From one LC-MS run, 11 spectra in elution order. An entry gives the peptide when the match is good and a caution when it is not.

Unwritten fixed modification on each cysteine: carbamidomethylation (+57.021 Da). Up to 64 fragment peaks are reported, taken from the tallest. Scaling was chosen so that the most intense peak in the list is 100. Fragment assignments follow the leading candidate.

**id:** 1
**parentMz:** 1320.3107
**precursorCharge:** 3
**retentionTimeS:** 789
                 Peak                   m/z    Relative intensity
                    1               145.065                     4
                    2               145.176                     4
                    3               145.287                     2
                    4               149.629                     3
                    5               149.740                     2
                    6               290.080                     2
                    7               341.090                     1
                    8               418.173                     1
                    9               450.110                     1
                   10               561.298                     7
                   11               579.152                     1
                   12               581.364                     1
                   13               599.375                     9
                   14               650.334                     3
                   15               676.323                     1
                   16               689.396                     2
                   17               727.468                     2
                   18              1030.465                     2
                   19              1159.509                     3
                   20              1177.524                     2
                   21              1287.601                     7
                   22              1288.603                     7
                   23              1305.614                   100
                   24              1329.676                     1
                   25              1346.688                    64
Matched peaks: nothing assigned
ID: unknown

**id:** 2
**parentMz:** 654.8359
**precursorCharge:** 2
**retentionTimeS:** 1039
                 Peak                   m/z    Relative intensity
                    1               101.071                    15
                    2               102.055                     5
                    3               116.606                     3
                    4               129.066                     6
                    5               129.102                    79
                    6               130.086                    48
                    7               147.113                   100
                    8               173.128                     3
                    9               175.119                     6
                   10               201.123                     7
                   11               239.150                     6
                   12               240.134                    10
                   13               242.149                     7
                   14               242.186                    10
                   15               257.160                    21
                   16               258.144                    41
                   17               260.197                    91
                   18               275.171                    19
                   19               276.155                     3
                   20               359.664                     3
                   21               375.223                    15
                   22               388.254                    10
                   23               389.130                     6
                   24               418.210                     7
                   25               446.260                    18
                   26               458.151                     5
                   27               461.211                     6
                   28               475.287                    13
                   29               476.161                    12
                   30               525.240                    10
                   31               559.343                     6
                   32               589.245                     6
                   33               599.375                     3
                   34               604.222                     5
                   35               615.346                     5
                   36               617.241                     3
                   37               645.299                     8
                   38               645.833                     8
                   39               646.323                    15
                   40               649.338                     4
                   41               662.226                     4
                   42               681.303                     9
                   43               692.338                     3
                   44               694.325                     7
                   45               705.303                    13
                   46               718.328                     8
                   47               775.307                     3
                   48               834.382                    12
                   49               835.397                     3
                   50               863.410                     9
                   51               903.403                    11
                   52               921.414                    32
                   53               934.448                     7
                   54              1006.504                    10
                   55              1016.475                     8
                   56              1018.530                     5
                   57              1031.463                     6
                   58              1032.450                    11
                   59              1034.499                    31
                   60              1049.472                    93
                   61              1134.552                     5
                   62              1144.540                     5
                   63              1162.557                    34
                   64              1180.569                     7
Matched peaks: nothing assigned
ID: no reliable match

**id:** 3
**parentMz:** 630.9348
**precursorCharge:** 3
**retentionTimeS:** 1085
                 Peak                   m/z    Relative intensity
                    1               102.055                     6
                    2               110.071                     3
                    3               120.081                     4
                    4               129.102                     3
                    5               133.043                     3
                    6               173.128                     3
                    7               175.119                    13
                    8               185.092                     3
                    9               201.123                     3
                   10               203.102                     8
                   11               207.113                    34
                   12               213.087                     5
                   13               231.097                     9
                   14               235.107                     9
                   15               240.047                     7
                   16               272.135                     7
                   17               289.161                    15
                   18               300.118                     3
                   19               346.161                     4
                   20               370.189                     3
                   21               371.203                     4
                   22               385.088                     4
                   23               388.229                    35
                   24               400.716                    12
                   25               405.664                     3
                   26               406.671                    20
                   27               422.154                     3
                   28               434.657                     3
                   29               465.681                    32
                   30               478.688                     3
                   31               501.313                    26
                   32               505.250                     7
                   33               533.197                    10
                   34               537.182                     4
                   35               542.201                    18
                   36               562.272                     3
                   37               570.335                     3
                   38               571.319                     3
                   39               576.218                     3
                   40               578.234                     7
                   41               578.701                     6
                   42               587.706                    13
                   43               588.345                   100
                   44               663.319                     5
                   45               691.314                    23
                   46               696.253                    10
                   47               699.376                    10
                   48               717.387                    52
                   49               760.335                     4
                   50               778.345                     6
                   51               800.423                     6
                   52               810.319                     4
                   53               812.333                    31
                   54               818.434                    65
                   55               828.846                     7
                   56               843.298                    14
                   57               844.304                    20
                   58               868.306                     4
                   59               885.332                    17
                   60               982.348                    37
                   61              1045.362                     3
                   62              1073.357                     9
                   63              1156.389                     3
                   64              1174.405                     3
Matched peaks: nothing assigned
ID: unassigned

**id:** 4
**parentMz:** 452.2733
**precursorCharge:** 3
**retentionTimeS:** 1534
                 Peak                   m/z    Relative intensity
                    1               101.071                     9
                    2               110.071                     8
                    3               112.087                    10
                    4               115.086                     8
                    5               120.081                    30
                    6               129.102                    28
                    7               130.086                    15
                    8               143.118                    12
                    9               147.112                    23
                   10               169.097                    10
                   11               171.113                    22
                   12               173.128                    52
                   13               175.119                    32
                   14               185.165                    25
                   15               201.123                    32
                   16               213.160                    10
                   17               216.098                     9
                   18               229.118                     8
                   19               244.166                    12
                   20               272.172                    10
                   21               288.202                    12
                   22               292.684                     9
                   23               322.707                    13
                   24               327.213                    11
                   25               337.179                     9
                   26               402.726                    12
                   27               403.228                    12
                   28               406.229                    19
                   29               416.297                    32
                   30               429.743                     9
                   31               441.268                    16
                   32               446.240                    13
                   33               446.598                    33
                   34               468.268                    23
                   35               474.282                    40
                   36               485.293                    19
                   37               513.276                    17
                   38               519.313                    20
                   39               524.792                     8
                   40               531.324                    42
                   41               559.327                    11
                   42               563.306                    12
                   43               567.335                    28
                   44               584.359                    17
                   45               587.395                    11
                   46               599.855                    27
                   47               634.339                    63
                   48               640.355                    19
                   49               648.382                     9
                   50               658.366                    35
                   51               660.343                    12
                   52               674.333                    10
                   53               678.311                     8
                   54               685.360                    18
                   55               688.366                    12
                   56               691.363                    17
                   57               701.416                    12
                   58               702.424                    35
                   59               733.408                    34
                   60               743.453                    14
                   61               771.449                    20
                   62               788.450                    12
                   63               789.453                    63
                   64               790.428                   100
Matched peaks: y_5 at 658.37, precursor-NH3(3+) at 446.60, y_1 at 175.12, b_5-NH3 at 567.34, y_6 at 771.45, y_5-H2O at 640.36, b_5 at 584.36, a_3 at 244.17, R-NH3 immonium at 112.09, y_2 at 272.17, b_5(2+) at 292.68
ID: GTLRRLWSLPR
Conf.: 0.55
Next best: something unlisted, probability 0.45

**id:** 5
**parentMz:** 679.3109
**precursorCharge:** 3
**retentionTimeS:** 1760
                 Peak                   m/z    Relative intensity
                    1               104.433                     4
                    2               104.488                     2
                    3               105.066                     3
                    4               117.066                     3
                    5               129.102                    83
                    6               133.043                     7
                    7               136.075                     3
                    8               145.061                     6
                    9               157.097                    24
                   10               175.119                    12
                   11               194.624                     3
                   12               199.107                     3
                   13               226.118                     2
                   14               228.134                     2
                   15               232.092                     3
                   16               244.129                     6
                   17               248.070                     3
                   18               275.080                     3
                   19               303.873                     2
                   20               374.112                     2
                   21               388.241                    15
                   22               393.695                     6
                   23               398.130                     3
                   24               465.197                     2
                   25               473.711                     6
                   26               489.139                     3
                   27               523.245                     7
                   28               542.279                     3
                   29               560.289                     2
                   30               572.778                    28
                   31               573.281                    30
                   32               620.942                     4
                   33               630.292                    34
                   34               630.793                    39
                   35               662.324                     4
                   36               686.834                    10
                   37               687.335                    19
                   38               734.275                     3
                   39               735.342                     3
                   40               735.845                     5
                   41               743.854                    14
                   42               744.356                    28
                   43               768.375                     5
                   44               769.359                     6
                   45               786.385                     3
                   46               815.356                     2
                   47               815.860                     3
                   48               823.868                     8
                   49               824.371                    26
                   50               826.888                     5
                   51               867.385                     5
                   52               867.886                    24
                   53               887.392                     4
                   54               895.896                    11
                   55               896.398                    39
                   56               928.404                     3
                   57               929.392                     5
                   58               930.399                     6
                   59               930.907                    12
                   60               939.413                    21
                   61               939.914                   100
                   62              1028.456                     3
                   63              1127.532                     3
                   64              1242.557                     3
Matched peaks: nothing assigned
ID: no reliable match

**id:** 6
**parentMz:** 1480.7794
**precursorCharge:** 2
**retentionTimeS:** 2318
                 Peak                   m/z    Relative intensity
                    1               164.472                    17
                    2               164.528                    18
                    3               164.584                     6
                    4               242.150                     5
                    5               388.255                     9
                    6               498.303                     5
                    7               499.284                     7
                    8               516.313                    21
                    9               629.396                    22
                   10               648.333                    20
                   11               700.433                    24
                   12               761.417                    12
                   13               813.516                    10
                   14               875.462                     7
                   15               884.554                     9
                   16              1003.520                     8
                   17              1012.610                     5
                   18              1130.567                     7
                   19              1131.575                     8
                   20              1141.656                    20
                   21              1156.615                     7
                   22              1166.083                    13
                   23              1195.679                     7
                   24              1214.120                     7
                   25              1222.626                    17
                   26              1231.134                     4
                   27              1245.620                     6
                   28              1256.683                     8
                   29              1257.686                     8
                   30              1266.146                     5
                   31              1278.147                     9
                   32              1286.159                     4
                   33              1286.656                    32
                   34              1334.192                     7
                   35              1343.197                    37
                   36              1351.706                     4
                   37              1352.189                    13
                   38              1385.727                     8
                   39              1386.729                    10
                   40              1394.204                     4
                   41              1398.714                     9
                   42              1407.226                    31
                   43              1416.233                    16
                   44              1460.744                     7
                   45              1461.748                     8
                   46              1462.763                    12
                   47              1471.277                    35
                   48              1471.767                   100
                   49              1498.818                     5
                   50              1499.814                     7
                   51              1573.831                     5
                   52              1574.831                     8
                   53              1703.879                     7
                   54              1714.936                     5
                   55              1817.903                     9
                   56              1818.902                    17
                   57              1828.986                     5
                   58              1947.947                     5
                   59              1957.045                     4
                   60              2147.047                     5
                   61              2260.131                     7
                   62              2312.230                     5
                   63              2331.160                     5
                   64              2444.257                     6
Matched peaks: nothing assigned
ID: no peptide assigned

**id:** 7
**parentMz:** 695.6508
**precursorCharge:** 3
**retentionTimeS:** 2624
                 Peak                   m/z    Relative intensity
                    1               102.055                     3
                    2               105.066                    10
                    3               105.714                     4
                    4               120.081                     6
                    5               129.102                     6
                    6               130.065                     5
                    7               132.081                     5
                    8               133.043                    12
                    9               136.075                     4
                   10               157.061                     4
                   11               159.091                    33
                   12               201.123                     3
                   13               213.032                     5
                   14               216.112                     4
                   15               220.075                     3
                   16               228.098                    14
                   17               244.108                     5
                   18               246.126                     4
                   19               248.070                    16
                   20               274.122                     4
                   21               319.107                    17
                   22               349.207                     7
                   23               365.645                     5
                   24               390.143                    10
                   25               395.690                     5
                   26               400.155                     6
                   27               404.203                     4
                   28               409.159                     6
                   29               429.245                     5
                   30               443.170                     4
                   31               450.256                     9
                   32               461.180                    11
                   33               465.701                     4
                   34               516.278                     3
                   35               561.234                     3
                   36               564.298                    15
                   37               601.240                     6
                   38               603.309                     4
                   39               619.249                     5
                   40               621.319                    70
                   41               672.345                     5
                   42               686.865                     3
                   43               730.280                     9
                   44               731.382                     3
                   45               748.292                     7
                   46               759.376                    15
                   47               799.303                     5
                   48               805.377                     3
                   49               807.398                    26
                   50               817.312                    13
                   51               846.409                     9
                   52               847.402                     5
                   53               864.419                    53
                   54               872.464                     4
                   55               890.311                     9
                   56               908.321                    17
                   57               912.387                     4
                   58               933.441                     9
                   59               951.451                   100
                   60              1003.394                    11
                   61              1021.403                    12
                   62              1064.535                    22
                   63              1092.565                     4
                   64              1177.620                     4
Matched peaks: nothing assigned
ID: unknown

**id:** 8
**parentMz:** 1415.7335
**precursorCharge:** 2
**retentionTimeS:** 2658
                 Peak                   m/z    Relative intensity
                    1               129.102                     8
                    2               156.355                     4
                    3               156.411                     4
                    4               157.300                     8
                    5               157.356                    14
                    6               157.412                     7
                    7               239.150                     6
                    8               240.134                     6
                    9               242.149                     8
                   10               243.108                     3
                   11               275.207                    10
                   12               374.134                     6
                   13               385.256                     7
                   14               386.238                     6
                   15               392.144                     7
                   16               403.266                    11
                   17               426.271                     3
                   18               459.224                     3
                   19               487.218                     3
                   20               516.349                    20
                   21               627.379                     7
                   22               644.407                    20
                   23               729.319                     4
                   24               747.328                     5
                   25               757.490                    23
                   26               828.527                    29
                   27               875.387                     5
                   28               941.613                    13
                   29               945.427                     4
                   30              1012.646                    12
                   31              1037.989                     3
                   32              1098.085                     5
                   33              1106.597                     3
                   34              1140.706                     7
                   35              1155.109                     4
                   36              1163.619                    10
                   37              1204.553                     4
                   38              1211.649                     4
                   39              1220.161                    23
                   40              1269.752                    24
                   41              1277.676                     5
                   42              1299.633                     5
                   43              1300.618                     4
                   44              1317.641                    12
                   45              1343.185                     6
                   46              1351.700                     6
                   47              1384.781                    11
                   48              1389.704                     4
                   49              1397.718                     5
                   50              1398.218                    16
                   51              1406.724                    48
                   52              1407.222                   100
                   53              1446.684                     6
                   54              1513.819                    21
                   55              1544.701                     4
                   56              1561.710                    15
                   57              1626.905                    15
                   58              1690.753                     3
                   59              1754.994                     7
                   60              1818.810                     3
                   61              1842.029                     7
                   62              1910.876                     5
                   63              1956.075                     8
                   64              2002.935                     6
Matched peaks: nothing assigned
ID: no peptide assigned

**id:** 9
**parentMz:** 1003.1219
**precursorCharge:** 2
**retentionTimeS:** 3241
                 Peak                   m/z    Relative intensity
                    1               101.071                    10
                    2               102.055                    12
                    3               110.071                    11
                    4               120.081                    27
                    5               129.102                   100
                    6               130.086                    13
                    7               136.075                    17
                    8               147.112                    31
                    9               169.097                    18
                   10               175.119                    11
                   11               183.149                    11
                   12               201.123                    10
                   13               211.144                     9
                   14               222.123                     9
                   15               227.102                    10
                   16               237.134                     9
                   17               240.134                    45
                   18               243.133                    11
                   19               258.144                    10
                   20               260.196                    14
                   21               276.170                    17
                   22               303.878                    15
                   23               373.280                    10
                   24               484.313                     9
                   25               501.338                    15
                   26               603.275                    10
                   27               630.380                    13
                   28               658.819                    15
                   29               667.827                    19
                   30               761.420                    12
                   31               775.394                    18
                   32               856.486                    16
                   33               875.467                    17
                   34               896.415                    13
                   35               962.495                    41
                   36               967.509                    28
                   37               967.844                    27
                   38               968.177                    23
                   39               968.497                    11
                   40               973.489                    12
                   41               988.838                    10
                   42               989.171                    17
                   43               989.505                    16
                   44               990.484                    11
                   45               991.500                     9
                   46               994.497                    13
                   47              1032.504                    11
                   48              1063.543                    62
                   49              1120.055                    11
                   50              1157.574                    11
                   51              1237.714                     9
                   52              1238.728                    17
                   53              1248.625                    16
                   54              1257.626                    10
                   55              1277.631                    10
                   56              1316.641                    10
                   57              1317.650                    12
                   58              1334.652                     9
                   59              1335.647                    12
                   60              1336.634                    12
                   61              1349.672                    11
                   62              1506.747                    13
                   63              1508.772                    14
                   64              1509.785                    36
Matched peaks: nothing assigned
ID: unknown

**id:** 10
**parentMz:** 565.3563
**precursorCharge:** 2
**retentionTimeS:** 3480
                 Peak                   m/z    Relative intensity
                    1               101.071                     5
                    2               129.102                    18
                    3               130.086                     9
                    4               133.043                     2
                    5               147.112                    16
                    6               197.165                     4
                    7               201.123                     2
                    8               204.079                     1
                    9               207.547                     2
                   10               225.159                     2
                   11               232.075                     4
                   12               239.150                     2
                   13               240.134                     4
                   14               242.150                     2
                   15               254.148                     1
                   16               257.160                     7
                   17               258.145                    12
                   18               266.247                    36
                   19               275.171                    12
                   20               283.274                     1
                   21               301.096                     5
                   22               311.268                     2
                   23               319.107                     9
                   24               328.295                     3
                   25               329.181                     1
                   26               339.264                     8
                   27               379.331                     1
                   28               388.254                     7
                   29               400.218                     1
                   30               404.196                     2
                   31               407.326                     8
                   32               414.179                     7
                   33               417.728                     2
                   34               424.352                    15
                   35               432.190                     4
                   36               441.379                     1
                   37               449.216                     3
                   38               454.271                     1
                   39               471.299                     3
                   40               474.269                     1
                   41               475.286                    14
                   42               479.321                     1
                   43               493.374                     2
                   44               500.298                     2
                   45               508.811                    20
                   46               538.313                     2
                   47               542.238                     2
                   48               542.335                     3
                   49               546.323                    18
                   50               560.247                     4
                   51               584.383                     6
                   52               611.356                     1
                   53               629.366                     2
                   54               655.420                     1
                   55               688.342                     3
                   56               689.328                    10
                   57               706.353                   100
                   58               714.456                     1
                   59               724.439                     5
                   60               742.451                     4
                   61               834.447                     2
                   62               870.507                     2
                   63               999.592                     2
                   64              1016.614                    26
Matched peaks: y_1-H2O at 129.10, y_1 at 147.11, y_2-NH3 at 258.15, y_2 at 275.17, y_1-NH3 at 130.09, y_2-H2O at 257.16, y_3 at 388.25, b_7-H2O at 724.44, Q immonium at 101.07, b_7 at 742.45, b_6 at 629.37, a_7 at 714.46, b_6-H2O at 611.36
ID: RTKAATIIQK
Conf.: 0.75
Next best: something unlisted, probability 0.25

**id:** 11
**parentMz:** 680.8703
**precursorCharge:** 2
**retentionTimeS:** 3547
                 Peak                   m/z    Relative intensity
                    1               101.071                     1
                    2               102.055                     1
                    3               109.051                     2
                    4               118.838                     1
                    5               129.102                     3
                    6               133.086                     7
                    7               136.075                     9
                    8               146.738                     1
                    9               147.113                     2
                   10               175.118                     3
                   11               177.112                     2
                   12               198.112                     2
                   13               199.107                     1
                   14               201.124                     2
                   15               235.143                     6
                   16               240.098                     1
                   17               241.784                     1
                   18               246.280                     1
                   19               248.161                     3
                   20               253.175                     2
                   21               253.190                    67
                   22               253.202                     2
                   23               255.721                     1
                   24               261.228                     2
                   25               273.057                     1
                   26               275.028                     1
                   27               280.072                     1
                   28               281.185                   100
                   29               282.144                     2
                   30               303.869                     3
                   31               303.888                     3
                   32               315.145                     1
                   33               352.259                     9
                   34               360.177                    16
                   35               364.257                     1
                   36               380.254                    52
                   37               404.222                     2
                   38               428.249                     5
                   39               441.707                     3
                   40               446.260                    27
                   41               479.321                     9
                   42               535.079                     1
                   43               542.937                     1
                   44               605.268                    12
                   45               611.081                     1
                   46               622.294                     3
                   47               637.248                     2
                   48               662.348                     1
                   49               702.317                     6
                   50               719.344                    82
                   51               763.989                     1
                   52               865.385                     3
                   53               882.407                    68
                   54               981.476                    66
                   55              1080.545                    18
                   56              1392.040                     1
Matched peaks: nothing assigned
ID: none found

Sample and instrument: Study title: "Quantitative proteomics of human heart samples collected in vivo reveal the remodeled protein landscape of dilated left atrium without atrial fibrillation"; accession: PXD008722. Species: Homo sapiens. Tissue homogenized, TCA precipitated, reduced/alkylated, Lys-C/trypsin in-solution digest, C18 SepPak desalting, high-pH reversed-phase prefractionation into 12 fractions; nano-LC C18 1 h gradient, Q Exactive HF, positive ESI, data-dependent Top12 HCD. Recorded for this sample: material: right atrium biopsy; clinical group: mitral valve regurgitation; fraction: 8. Proteolysis: trypsin. Fragmentation was carried out by HCD.